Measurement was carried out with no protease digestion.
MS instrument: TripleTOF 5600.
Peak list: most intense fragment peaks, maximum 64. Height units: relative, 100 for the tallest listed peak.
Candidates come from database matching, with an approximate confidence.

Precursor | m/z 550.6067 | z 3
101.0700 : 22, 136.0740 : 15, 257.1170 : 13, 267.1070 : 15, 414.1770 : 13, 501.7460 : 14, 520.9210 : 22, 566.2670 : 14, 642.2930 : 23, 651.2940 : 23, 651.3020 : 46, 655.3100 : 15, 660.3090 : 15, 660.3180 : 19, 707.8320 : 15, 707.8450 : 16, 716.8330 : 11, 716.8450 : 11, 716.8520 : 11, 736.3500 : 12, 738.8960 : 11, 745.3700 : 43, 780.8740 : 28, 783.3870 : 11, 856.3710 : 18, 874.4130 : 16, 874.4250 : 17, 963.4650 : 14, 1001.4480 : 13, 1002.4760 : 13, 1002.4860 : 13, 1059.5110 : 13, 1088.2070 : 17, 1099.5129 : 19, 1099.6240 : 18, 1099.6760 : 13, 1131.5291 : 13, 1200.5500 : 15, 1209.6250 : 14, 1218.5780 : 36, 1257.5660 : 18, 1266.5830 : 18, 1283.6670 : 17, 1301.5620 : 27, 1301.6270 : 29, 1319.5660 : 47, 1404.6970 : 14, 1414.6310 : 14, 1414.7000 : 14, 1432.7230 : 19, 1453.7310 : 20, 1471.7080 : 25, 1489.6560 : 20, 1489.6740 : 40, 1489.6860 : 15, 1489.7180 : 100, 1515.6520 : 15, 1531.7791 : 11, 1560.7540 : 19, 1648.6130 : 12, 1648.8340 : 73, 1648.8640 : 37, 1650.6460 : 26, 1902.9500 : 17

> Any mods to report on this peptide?
Negative.

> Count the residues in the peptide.
15 residues.

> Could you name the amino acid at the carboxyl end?
Residue: alanine (A).

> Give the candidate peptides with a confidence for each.
KGQFHEFQESTIGAA
Confidence: very high, 99%
Lower-ranked matches: none

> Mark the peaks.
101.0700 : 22 Imm-Q, 136.0740 : 15 ?, 257.1170 : 13 ?, 267.1070 : 15 ?, 414.1770 : 13 int(FHE), 501.7460 : 14 b8++, 520.9210 : 22 ?, 566.2670 : 14 b9++, 642.2930 : 23 ?, 651.2940 : 23 ?, 651.3020 : 46 b11-H2O++, 655.3100 : 15 ?, 660.3090 : 15 b11++, 660.3180 : 19 ?, 707.8320 : 15 ?, 707.8450 : 16 b12-H2O++, 716.8330 : 11 ?, 716.8450 : 11 b12++, 716.8520 : 11 ?, 736.3500 : 12 b13-H2O++, 738.8960 : 11 ?, 745.3700 : 43 ?, 780.8740 : 28 b14++, 783.3870 : 11 ?, 856.3710 : 18 ?, 874.4130 : 16 ?, 874.4250 : 17 b7, 963.4650 : 14 ?, 1001.4480 : 13 ?, 1002.4760 : 13 b8, 1002.4860 : 13 ?, 1059.5110 : 13 ?, 1088.2070 : 17 ?, 1099.5129 : 19 ?, 1099.6240 : 18 ?, 1099.6760 : 13 ?, 1131.5291 : 13 b9, 1200.5500 : 15 b10-H2O, 1209.6250 : 14 ?, 1218.5780 : 36 ?, 1257.5660 : 18 ?, 1266.5830 : 18 ?, 1283.6670 : 17 ?, 1301.5620 : 27 ?, 1301.6270 : 29 ?, 1319.5660 : 47 ?, 1404.6970 : 14 ?, 1414.6310 : 14 ?, 1414.7000 : 14 ?, 1432.7230 : 19 ?, 1453.7310 : 20 ?, 1471.7080 : 25 b13-H2O, 1489.6560 : 20 ?, 1489.6740 : 40 ?, 1489.6860 : 15 ?, 1489.7180 : 100 b13, 1515.6520 : 15 ?, 1531.7791 : 11 ?, 1560.7540 : 19 b14, 1648.6130 : 12 ?, 1648.8340 : 73 ?, 1648.8640 : 37 ?, 1650.6460 : 26 ?, 1902.9500 : 17 ?

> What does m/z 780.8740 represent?
The peak at m/z 780.8740 is assigned to b14++, which represents the first 14 residues (KGQFHEFQESTIGA), charge 2+.

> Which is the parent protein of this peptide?
Ras-related protein Rab-5A (RAB5A, P20339), residues 42 to 56.

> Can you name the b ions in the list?
b7, b8, b9, b11, b12, b13 and b14.